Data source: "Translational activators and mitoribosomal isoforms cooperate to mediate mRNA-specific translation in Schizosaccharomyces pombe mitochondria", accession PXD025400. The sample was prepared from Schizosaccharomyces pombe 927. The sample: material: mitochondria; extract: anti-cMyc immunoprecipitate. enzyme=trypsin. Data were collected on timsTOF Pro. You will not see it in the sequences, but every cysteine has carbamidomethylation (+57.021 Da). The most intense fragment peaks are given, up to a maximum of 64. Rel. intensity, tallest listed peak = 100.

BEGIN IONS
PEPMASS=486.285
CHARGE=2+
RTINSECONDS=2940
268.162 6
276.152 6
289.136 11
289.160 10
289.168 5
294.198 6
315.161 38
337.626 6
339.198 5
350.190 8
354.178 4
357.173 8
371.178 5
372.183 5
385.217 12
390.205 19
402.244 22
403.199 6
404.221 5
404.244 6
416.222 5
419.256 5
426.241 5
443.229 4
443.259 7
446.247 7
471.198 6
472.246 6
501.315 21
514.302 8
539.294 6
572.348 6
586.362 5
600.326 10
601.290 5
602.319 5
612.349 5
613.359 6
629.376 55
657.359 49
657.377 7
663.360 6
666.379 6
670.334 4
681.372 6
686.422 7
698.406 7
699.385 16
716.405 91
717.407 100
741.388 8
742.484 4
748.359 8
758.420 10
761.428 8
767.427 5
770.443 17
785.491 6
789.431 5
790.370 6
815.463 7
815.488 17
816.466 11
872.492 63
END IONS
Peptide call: VGVSQVLNR - firm, 99%
Molecular formula: C41H74N14O13
Matched intensity: 38%
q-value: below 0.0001
Measured neutral mass: 970.555 Da
Peak annotations:
mz,ion
289.160,y2
402.244,y3
501.315,y4
629.376,y5
716.405,y6
815.463,y7
872.492,y8
385.217,y3-NH3
612.349,y5-NH3
698.406,y6-H2O
699.385,y6-NH3
350.190,y6-NH3^2
666.379,b7-NH3